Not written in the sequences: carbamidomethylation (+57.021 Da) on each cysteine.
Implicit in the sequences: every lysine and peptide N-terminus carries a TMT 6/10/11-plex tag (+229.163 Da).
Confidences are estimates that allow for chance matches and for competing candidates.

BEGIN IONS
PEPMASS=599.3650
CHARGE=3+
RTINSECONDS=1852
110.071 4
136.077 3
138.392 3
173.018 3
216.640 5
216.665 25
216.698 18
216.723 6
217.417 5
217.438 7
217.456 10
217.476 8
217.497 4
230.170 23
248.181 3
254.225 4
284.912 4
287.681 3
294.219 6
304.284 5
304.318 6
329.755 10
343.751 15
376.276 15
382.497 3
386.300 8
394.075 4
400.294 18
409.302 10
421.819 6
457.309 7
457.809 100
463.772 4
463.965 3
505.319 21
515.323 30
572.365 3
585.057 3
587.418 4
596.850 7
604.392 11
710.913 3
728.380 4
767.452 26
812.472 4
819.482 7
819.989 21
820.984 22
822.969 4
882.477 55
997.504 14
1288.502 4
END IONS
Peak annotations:
mz,ion
376.276,y(1)
505.319,y(2)
604.392,y(3)
767.452,y(4)
882.477,y(5)
997.504,y(6)
587.418,b(1)
294.219,b(1)++
343.751,b(2)++
400.294,b(3)++
457.809,b(4)++
515.323,b(5)++
596.850,b(6)++
710.913,b(8)++
136.077,imm(Y)
230.170,intact tag
Best candidate: KVIN(+0.98)DYVEK, 0.99
PTMs: deamidation on N4
Molecular formula: C74[13C]12H141N14[15N]3O23
Bond coverage: 8 of 8
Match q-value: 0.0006
Measured neutral mass: 1795.073 Da

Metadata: The sample comes from Rattus norvegicus. Protein cleavage by trypsin. Spectra were acquired by HCD fragmentation; the instrument was Q Exactive HF.